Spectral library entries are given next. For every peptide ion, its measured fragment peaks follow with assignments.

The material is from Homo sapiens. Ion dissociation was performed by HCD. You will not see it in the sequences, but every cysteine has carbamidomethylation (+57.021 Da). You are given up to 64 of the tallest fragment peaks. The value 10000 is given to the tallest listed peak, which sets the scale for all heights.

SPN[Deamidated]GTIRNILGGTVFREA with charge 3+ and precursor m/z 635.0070
120.081 1044 F immonium
129.102 532
130.086 361
133.086 970
136.076 425
141.103 287
145.061 330
147.113 702
157.097 4045 a2
169.097 273
171.113 281 int(LG)
173.128 370 int(TV-CO)
185.092 1882 b2
185.165 384
201.124 331 int(TV)
213.087 874 int(PN[Deamidated])
300.120 629 b3
371.714 332
377.697 362
420.240 721
421.212 918 b8²⁺
434.238 894
463.757 2335
468.751 287 b9-H2O²⁺
476.781 316
477.755 867 b9²⁺
490.781 467
520.299 441
522.267 1150 y4
534.296 432 b10²⁺
559.321 297
583.975 371
599.992 588
600.324 825
605.996 4006 y17³⁺
606.331 5264 y17³⁺ 13C
621.337 838 y5
629.000 573 precursor-H2O³⁺
629.341 864
666.867 385 y12²⁺
722.388 579 y6
723.419 537 y13²⁺
724.410 303
742.420 295
770.417 589
773.938 789 y14²⁺
779.407 1038 y7
793.441 323 y15-H2O²⁺
802.449 3684 y15²⁺
815.941 270
818.419 373 y8-H2O
836.426 6318 y8
841.412 482 b8
842.427 303
850.956 770 y16-H2O²⁺
851.457 1284 y16-NH3²⁺
852.442 327
859.963 10000 y16²⁺
867.465 276
883.495 337
908.481 347 y17²⁺
908.987 535 y17²⁺ 13C
949.514 1327 y9
954.504 652 b9
Estimated probability: 0.99